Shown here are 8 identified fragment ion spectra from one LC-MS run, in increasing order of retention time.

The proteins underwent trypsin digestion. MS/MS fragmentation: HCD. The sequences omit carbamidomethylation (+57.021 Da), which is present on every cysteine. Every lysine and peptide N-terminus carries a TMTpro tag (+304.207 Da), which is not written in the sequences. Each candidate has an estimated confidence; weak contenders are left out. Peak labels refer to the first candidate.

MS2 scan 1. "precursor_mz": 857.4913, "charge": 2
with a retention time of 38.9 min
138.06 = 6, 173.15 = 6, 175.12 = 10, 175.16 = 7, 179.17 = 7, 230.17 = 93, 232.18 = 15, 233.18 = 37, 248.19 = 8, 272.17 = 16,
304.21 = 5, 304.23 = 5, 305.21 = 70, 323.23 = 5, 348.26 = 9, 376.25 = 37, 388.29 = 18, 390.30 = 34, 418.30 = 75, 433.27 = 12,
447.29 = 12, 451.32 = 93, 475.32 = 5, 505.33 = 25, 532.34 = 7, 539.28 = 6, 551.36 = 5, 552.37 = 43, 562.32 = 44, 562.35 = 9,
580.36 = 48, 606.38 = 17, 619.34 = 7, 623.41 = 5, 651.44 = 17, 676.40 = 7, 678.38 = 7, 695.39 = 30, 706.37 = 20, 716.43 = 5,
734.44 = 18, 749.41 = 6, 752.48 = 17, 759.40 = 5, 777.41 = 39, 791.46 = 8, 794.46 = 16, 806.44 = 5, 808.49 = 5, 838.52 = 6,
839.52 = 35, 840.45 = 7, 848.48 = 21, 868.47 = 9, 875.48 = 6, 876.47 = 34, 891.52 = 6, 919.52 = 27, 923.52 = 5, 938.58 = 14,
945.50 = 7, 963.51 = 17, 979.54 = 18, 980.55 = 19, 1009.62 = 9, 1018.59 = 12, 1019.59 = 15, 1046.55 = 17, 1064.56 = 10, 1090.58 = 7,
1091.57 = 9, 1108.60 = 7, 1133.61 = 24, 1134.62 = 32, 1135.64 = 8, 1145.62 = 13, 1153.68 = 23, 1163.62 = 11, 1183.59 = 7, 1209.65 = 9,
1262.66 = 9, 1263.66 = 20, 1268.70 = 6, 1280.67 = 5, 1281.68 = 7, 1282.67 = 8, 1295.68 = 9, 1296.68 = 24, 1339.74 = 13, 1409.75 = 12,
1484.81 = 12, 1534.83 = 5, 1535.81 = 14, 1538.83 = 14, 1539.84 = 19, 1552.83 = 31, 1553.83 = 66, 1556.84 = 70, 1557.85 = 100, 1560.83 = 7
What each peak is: 451.32 -> y1, 580.36 -> y2, 695.39 -> y3, 794.46 -> y4, 979.54 -> y6, 1295.68 -> y9, 418.30 -> b1, 505.33 -> b2, 606.38 -> b3, 734.44 -> b4, 791.46 -> b5, 919.52 -> b6, 1018.59 -> b7, 1133.61 -> b8, 1262.66 -> b9, 562.35 -> y2-H2O, 1090.58 -> y7-NH3, 716.43 -> b4-H2O, 390.30 -> a1, 891.52 -> a6, 848.48 -> prec-NH3^2, 305.21 -> intact tag, 980.55 -> y6+i, 1019.59 -> b7+i, 1091.57 -> y7-NH3+i, 1134.62 -> b8+i, 1263.66 -> b9+i, 1296.68 -> y9+i
ID: LSTQGQVDEK isolated at M+1
Assignment confidence: 0.99
Next best: none found
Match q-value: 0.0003; Observed mass: 1712.968 Da (M+1 peak); Order not shown by the fragments: none

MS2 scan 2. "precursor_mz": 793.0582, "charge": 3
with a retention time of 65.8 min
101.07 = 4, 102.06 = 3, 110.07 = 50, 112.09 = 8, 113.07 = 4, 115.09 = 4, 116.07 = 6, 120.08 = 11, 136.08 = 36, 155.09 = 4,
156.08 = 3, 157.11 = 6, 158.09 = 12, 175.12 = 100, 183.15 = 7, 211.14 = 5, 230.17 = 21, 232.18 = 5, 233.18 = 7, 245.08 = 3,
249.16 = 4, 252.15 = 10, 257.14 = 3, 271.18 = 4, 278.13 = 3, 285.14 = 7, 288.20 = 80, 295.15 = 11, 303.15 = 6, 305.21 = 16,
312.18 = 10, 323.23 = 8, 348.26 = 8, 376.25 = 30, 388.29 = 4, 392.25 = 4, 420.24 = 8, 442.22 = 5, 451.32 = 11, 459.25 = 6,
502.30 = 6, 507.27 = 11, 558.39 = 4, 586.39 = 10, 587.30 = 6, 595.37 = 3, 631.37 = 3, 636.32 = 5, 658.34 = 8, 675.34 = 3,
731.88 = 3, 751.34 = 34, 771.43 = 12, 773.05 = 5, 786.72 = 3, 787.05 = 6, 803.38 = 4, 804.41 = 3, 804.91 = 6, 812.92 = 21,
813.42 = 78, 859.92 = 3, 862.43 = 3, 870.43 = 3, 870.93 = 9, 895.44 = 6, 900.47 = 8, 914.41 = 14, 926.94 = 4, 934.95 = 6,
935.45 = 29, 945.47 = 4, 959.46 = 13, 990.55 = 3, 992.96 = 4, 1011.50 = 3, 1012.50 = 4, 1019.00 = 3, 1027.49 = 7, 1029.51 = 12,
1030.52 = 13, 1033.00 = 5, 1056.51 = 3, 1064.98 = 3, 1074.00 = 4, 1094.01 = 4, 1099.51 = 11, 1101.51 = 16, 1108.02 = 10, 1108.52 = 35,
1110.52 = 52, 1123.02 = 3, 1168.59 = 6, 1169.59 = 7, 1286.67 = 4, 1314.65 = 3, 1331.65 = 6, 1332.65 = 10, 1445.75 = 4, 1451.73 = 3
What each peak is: 175.12 -> y1, 312.18 -> y2, 459.25 -> y3, 587.30 -> y4, 658.34 -> y5, 771.43 -> y6, 900.47 -> y7, 1029.51 -> y8, 812.92 -> y12^2, 870.43 -> y13^2, 934.95 -> y14^2, 392.25 -> b1, 507.27 -> b2, 636.32 -> b3, 751.34 -> b4, 914.41 -> b5, 1027.49 -> b6, 157.11 -> y1-H2O, 158.09 -> y1-NH3, 295.15 -> y2-NH3, 442.22 -> y3-NH3, 1011.50 -> y8-H2O, 1168.59 -> y9-NH3, 1331.65 -> y10-NH3, 804.41 -> y12-NH3^2, 786.72 -> prec-NH3^3, 101.07 -> imm(Q), 102.06 -> imm(E), 110.07 -> imm(H), 112.09 -> imm(R-NH3), 120.08 -> imm(F), 136.08 -> imm(Y), 305.21 -> intact tag, 787.05 -> prec-NH3^3+i, 804.91 -> y12-NH3^2+i, 813.42 -> y12^2+i, 870.93 -> y13^2+i, 935.45 -> y14^2+i, 1012.50 -> y8-H2O+i, 1030.52 -> y8+i, 1169.59 -> y9-NH3+i, 1332.65 -> y10-NH3+i
ID: SDEDYLYREELAQFHR isolated at M+2
Assignment confidence: 0.99
Next best: none found
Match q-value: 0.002; Observed mass: 2376.153 Da (M+2 peak); Order not shown by the fragments: Y7-R8

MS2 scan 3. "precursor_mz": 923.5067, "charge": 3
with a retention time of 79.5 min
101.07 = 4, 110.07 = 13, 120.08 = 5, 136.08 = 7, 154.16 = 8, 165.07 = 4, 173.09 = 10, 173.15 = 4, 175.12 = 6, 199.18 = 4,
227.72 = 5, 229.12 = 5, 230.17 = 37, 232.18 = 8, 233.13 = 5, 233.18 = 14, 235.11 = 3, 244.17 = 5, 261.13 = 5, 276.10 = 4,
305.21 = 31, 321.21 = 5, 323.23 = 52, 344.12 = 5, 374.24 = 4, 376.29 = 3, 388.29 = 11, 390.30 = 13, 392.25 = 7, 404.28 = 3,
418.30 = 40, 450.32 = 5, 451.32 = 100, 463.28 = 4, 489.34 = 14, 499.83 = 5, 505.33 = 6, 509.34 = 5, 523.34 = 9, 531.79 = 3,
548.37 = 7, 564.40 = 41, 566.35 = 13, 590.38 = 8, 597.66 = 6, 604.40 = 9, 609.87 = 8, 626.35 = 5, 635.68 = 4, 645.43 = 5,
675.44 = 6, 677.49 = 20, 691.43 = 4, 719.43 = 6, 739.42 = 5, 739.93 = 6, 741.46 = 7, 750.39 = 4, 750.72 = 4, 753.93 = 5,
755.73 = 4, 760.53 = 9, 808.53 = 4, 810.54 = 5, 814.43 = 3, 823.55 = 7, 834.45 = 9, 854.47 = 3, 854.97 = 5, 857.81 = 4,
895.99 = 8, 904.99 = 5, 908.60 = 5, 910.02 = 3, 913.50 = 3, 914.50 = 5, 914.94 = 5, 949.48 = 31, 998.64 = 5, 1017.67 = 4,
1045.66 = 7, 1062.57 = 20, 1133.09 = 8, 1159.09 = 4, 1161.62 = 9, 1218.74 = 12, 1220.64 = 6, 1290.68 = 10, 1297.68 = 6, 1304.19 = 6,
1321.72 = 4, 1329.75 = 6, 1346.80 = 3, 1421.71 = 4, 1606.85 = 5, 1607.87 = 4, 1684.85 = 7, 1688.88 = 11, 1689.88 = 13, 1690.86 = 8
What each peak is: 451.32 -> y1, 566.35 -> y2, 998.64 -> y3, 499.83 -> y3^2, 1218.74 -> y5, 609.87 -> y5^2, 1346.80 -> y6, 739.42 -> y7^2, 910.02 -> y10^2, 418.30 -> b1, 489.34 -> b2, 590.38 -> b3, 719.43 -> b4, 834.45 -> b5, 949.48 -> b6, 1062.57 -> b7, 1161.62 -> b8, 1290.68 -> b9, 1421.71 -> b10, 1159.09 -> b15^2, 1329.75 -> y6-NH3, 390.30 -> a1, 691.43 -> a4, 101.07 -> imm(Q), 136.08 -> imm(Y), 305.21 -> intact tag, 739.93 -> y7^2+i
ID: IATEDDLVEMQGYKDK isolated at M+1
Assignment confidence: 0.99
Next best: none found
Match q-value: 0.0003; Observed mass: 2767.498 Da (M+1 peak); Order not shown by the fragments: G12-Y13

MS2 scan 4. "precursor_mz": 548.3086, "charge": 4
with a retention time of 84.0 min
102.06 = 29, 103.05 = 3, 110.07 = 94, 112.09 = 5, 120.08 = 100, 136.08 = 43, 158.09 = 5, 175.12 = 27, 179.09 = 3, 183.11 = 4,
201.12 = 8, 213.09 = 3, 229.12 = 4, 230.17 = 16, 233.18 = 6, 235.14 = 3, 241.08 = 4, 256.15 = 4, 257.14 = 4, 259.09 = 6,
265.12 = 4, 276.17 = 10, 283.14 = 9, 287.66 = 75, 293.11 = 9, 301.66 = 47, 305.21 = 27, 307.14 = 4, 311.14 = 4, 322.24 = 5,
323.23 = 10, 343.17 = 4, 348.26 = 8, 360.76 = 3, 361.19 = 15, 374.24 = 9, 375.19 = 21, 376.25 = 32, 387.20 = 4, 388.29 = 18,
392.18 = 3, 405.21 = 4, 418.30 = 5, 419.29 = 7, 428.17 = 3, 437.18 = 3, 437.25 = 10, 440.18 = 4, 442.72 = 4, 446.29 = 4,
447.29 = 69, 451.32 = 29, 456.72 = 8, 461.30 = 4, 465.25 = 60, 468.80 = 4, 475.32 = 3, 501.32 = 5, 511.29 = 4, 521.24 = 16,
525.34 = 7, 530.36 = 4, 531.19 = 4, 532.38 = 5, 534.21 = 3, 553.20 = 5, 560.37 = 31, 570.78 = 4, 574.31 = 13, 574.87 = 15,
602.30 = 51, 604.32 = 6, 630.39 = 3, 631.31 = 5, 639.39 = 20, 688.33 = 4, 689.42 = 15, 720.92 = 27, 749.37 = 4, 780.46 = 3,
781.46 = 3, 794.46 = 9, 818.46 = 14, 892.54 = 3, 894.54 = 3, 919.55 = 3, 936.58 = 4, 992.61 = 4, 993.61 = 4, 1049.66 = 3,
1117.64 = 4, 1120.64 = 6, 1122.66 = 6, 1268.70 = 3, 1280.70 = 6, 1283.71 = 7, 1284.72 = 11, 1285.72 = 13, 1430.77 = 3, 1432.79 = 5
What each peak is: 175.12 -> y1, 360.76 -> y3^2, 936.58 -> y5, 468.80 -> y5^2, 1049.66 -> y6, 525.34 -> y6^2, 574.87 -> y7^2, 639.39 -> y8^2, 720.92 -> y9^2, 794.46 -> y10^2, 465.25 -> b1, 602.30 -> b2, 301.66 -> b2^2, 749.37 -> b3, 375.19 -> b3^2, 456.72 -> b4^2, 521.24 -> b5^2, 570.78 -> b6^2, 158.09 -> y1-NH3, 919.55 -> y5-NH3, 630.39 -> y8-H2O^2, 437.25 -> a1, 574.31 -> a2, 183.11 -> internal LS-H2O, 201.12 -> internal LS, 229.12 -> internal EV, 265.12 -> internal YE-CO, 283.14 -> internal FY-CO, 293.11 -> internal YE, 311.14 -> internal FY, 392.18 -> internal YEV, 440.18 -> internal FYE, 102.06 -> imm(E), 110.07 -> imm(H), 112.09 -> imm(R-NH3), 120.08 -> imm(F), 136.08 -> imm(Y), 305.21 -> intact tag
ID: CHFYEVLSEIKR isolated at M+1
Assignment confidence: 0.99
Next best: none found
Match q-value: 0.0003; Observed mass: 2189.205 Da (M+1 peak); Order not shown by the fragments: S8-E9, I10-K11

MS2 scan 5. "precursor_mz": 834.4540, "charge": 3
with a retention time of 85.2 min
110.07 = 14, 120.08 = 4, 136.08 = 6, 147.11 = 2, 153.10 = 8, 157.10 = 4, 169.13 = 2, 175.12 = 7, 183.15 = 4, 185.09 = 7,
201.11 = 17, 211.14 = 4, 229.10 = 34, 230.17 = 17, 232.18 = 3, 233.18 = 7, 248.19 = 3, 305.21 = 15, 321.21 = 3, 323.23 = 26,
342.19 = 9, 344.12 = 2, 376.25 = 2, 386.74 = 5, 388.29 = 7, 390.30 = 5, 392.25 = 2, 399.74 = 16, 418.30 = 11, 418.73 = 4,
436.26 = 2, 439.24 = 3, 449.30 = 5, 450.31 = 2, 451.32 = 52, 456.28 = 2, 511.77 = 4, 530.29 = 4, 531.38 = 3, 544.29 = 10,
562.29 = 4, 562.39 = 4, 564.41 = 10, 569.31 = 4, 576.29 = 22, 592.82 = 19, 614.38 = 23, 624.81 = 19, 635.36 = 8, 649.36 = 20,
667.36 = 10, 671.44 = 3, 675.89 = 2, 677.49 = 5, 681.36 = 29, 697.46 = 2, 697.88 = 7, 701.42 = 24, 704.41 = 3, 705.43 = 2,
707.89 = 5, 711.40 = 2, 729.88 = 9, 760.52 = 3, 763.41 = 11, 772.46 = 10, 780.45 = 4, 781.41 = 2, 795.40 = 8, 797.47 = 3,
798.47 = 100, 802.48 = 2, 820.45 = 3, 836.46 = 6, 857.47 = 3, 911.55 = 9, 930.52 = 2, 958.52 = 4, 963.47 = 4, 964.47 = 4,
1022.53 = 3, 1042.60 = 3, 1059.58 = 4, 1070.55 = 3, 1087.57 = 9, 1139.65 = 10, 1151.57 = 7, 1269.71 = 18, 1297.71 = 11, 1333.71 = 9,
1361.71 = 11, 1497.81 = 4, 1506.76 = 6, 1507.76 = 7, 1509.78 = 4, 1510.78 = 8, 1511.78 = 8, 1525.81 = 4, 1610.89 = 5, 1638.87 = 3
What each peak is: 451.32 -> y1, 614.38 -> y2, 701.42 -> y3, 798.47 -> y4, 399.74 -> y4^2, 911.55 -> y5, 456.28 -> y5^2, 1042.60 -> y6, 1139.65 -> y7, 836.46 -> b4, 418.73 -> b4^2, 1022.53 -> b6, 511.77 -> b6^2, 1151.57 -> b7, 576.29 -> b7^2, 624.81 -> b8^2, 1361.71 -> b9, 681.36 -> b9^2, 729.88 -> b10^2, 795.40 -> b11^2, 780.45 -> y4-H2O, 704.41 -> b3-NH3, 772.46 -> b4-CH4SO, 958.52 -> b6-CH4SO, 1087.57 -> b7-CH4SO, 1297.71 -> b9-CH4SO, 1525.81 -> b11-CH4SO, 1333.71 -> a9, 157.10 -> internal PS-CO, 183.15 -> internal PL-CO, 185.09 -> internal PS, 201.11 -> internal PM-CO, 211.14 -> internal PL, 229.10 -> internal PM, 342.19 -> internal LPM, 439.24 -> internal PLPM, 136.08 -> imm(Y), 305.21 -> intact tag
ID: RLM(+15.99)DGEEPLPMLPSYK isolated at M+1
Assignment confidence: 0.99
Next best: none found
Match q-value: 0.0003; Observed mass: 2500.340 Da (M+1 peak); Order not shown by the fragments: R1-D4, G5-E6

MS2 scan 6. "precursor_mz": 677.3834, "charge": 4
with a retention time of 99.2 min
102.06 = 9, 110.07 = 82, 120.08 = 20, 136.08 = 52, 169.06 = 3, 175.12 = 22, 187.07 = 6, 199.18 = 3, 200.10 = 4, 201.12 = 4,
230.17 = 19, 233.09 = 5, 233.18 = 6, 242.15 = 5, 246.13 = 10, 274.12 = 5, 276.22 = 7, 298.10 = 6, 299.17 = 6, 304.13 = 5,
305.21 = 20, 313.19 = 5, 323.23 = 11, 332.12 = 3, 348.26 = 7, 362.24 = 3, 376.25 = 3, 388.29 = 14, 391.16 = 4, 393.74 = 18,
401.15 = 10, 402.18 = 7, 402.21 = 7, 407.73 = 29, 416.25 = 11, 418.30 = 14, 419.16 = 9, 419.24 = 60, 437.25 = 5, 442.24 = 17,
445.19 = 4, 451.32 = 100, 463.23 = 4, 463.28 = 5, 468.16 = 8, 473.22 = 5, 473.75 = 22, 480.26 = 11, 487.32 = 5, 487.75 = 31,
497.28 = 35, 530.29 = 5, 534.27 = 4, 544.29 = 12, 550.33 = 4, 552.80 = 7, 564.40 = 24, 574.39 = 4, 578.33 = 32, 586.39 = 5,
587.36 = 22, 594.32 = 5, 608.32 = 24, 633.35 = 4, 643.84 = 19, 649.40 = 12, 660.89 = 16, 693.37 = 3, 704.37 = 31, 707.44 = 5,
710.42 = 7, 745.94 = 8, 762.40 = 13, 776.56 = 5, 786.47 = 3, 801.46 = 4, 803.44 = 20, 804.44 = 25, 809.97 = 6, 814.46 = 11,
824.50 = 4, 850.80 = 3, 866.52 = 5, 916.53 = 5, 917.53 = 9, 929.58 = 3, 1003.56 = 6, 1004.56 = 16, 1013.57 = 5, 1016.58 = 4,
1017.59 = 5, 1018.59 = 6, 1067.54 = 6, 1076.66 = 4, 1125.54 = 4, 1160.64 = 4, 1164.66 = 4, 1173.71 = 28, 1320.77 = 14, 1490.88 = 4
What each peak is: 175.12 -> y1, 497.28 -> y4, 929.58 -> y5, 1076.66 -> y6, 1173.71 -> y7, 587.36 -> y7^2, 1320.77 -> y8, 660.89 -> y8^2, 710.42 -> y9^2, 1490.88 -> y10, 745.94 -> y10^2, 809.97 -> y11^2, 866.52 -> y12^2, 418.30 -> b1, 578.33 -> b2, 814.46 -> b4, 407.73 -> b4^2, 487.75 -> b5^2, 544.29 -> b6^2, 608.32 -> b7^2, 643.84 -> b8^2, 693.37 -> b9^2, 480.26 -> y4-NH3, 801.46 -> y11-NH3^2, 550.33 -> a2, 649.40 -> a3, 786.47 -> a4, 299.17 -> internal QAV, 313.19 -> internal LQA, 402.18 -> internal CLQ, 824.50 -> internal FPFK, 110.07 -> imm(H), 120.08 -> imm(F), 305.21 -> intact tag
ID: LCVHCLQAVFPFKPPQR isolated at M+1
Assignment confidence: 0.99
Next best: none found
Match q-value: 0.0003; Observed mass: 2705.504 Da (M+1 peak); Order not shown by the fragments: V3-H4, P14-Q16

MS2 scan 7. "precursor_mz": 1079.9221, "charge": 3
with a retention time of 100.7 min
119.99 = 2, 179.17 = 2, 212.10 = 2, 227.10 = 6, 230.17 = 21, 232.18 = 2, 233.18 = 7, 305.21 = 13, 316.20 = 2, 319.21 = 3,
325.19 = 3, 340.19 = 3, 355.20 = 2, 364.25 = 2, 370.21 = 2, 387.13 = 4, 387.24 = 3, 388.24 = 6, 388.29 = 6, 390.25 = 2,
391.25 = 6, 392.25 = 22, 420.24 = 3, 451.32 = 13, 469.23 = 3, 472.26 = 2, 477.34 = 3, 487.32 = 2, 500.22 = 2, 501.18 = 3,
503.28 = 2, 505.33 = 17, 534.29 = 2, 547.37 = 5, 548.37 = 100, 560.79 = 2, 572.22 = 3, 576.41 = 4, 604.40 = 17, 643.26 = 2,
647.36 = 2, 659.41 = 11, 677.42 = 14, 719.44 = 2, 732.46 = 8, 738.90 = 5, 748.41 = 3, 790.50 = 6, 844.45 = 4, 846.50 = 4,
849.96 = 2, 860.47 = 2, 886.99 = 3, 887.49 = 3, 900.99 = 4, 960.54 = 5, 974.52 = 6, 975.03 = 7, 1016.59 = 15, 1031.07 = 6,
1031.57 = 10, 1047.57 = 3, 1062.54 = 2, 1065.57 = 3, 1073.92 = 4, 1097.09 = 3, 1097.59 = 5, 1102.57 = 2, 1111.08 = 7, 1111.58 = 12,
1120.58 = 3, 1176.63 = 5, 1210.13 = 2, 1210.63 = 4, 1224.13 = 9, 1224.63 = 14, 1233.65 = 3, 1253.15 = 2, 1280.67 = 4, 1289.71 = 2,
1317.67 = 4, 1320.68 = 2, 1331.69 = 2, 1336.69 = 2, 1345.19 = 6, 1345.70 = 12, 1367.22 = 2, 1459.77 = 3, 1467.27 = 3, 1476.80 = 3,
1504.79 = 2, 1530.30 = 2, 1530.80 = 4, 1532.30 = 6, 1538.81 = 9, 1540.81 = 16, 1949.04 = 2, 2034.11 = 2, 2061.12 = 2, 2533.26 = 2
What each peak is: 451.32 -> y1, 548.37 -> y2, 677.42 -> y3, 790.50 -> y4, 1016.59 -> y6, 1176.63 -> y7, 1289.71 -> y8, 1253.15 -> y18^2, 392.25 -> b1, 505.33 -> b2, 604.40 -> b3, 732.46 -> b4, 846.50 -> b5, 960.54 -> b6, 1120.58 -> b7, 1233.65 -> b8, 1320.68 -> b9, 1476.80 -> b10, 738.90 -> b10^2, 844.45 -> b12^2, 900.99 -> b13^2, 974.52 -> b14^2, 2061.12 -> b15, 1031.07 -> b15^2, 1111.08 -> b16^2, 1224.13 -> b18^2, 1280.67 -> b19^2, 1345.19 -> b20^2, 659.41 -> y3-H2O, 387.24 -> y4-NH3^2, 487.32 -> b2-H2O, 1102.57 -> b7-H2O, 1459.77 -> b10-NH3, 1336.69 -> b20-NH3^2, 364.25 -> a1, 477.34 -> a2, 576.41 -> a3, 1073.92 -> prec-NH3^3, 212.10 -> internal PN, 227.10 -> internal PE, 325.19 -> internal PNI, 340.19 -> internal PEI, 387.13 -> internal CPE, 469.23 -> internal PEIE, 472.26 -> internal PNIF, 500.22 -> internal LCPE, 305.21 -> intact tag, 975.03 -> b14^2+i, 1031.57 -> b15^2+i, 1111.58 -> b16^2+i, 1224.63 -> b18^2+i, 1345.70 -> b20^2+i
ID: SLVQNNCLSRPNIFLCPEIEPK isolated at M+1
Assignment confidence: 0.99
Next best: none found
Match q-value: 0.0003; Observed mass: 3236.744 Da (M+1 peak); Order not shown by the fragments: P11-N12, P17-E18

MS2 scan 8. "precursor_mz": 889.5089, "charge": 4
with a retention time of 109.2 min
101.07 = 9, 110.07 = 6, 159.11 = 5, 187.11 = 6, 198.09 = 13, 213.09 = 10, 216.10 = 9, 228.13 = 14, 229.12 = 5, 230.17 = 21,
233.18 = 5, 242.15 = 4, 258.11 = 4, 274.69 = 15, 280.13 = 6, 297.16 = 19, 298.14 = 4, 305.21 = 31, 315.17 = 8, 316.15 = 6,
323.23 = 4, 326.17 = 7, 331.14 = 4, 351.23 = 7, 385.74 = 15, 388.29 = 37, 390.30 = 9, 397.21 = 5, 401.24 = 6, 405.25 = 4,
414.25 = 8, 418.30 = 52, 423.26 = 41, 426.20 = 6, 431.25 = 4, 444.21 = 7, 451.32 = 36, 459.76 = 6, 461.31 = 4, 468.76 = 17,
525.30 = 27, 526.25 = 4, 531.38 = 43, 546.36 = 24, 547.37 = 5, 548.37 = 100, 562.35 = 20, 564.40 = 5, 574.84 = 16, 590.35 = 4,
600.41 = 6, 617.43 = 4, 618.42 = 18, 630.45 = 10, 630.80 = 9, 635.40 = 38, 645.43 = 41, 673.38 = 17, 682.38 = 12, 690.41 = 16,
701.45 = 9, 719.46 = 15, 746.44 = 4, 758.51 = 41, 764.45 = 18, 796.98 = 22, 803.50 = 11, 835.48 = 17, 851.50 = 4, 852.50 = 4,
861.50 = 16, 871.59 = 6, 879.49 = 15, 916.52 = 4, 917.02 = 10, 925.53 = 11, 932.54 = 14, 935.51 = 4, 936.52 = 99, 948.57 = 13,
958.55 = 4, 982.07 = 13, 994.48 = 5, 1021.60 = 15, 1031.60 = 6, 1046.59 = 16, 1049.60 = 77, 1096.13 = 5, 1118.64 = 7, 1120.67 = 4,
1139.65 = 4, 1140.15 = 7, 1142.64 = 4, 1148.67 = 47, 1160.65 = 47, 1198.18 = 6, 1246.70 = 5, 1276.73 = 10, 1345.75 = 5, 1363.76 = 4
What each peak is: 451.32 -> y1, 548.37 -> y2, 274.69 -> y2^2, 635.40 -> y3, 764.45 -> y4, 835.48 -> y5, 948.57 -> y6, 1160.65 -> y8, 796.98 -> y9^2, 861.50 -> y10^2, 925.53 -> y11^2, 982.07 -> y12^2, 1046.59 -> y13^2, 1096.13 -> y14^2, 1139.65 -> y15^2, 418.30 -> b1, 531.38 -> b2, 618.42 -> b3, 719.46 -> b4, 879.49 -> b5, 936.52 -> b6, 1049.60 -> b7, 1148.67 -> b8, 1276.73 -> b9, 1363.76 -> b10, 746.44 -> y4-H2O, 1142.64 -> y8-H2O, 852.50 -> y10-H2O^2, 916.52 -> y11-H2O^2, 917.02 -> y11-NH3^2, 600.41 -> b3-H2O, 701.45 -> b4-H2O, 1345.75 -> b10-H2O, 390.30 -> a1, 851.50 -> a5, 1021.60 -> a7, 1120.67 -> a8, 159.11 -> internal SV-CO, 187.11 -> internal SV, 198.09 -> internal QS-H2O, 213.09 -> internal PD, 216.10 -> internal QS, 228.13 -> internal VQ, 229.12 -> internal VE, 242.15 -> internal LQ, 258.11 -> internal QE, 297.16 -> internal VQS-H2O, 298.14 -> internal SVE-H2O, 315.17 -> internal VQS, 316.15 -> internal SVE, 326.17 -> internal PDL, 331.14 -> internal CGL, 397.21 -> internal PDLA, 444.21 -> internal QSVE, 526.25 -> internal PDLAE, 562.35 -> internal EK, 690.41 -> internal QEK, 803.50 -> internal LQEK, 101.07 -> imm(Q), 305.21 -> intact tag, 1140.15 -> y15^2+i
ID: LLSTCGLVQSVELQEKPDLAESPK isolated at M+1
Assignment confidence: 0.99
Next best: none found
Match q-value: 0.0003; Observed mass: 3554.006 Da (M+1 peak); Order not shown by the fragments: P17-D18